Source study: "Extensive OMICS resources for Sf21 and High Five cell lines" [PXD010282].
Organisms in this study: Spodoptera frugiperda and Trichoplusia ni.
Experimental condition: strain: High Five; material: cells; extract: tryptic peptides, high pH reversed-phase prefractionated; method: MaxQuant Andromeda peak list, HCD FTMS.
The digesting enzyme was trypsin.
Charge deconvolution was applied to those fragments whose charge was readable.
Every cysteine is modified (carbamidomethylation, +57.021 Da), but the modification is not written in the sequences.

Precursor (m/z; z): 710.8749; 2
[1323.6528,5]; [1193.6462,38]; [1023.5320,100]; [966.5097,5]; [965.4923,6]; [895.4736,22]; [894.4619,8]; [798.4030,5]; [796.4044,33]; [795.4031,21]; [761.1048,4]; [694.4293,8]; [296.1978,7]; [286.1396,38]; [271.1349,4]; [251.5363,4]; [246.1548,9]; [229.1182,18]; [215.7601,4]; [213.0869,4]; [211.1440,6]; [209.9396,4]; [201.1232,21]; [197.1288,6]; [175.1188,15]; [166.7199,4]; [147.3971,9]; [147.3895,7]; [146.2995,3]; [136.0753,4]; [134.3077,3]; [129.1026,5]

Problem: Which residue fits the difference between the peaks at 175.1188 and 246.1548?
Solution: The gap is 71.0360, which matches alanine (A), residue mass 71.0371.

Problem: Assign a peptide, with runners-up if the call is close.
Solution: VEGLGAVSSVFEAR [confident, 99%]

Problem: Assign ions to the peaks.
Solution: b3 = 286.14, a2 = 201.12, y7 = 795.40, b2 = 229.12, y1 = 175.12, y2 = 246.15, y8 = 894.46, y9 = 965.49

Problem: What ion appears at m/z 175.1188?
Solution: m/z 175.1188 is labelled y1, which refers to the last residue (R), charge 1+.

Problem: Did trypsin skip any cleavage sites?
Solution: There are none.